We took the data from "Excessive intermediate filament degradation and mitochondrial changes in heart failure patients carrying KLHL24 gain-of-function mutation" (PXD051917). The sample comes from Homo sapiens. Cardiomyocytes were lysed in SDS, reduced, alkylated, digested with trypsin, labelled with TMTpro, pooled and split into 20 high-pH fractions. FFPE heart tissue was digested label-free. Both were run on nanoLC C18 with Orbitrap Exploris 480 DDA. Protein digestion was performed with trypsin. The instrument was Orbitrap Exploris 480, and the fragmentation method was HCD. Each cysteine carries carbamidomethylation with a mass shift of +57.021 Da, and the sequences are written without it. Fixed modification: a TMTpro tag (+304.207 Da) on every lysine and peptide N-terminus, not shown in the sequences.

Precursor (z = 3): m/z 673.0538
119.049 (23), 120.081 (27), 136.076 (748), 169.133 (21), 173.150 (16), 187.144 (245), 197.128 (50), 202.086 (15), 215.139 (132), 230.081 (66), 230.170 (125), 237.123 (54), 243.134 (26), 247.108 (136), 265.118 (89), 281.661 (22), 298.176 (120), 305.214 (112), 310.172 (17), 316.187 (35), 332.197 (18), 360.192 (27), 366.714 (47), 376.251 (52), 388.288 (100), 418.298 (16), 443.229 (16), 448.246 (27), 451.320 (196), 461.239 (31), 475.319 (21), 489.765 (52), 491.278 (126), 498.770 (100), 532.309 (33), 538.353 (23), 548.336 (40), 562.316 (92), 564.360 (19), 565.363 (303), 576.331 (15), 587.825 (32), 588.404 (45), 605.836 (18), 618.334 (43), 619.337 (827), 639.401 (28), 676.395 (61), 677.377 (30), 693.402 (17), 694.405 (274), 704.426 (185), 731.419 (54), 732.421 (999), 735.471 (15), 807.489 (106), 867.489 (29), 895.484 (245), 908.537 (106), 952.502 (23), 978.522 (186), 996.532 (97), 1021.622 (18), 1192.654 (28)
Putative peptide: ADAGIYTITLENK (secure)
PTMs: only the fixed ones | Calculated mass: 2016.1389 Da | Cleavages seen: 12 of 12 | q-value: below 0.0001 | From protein: Titin (TTN, Q8WZ42) | Protein's organism: Homo sapiens | Order not fixed by the main ion series: none
Peak labels:
119.049 23 ?
120.081 27 ?
136.076 748 imm Y
169.133 21 ?
173.150 16 ?
187.144 245 int. TI-CO
197.128 50 int. TI-H2O
202.086 15 ?
215.139 132 int. TI
230.081 66 ?
230.170 125 ?
237.123 54 int. YT-CO
243.134 26 int. LE
247.108 136 int. YT-H2O
265.118 89 int. YT
281.661 22 ?
298.176 120 int. TIT-H2O
305.214 112 whole tag
310.172 17 ?
316.187 35 int. TIT
332.197 18 ?
360.192 27 ?
366.714 47 ?
376.251 52 b1
388.288 100 ?
418.298 16 ?
443.229 16 ?
448.246 27 ?
451.320 196 y1
461.239 31 ?
475.319 21 ?
489.765 52 ?
491.278 126 b2
498.770 100 ?
532.309 33 ?
538.353 23 ?
548.336 40 y2-NH3
562.316 92 b3
564.360 19 ?
565.363 303 y2
576.331 15 ?
587.825 32 ?
588.404 45 ?
605.836 18 ?
618.334 43 ?
619.337 827 b4
639.401 28 ?
676.395 61 y3-H2O
677.377 30 y3-NH3
693.402 17 ?
694.405 274 y3
704.426 185 a5
731.419 54 ?
732.421 999 b5
735.471 15 ?
807.489 106 y4
867.489 29 a6
895.484 245 b6
908.537 106 y5
952.502 23 ?
978.522 186 b7-H2O
996.532 97 b7
1021.622 18 y6
1192.654 28 b9-H2O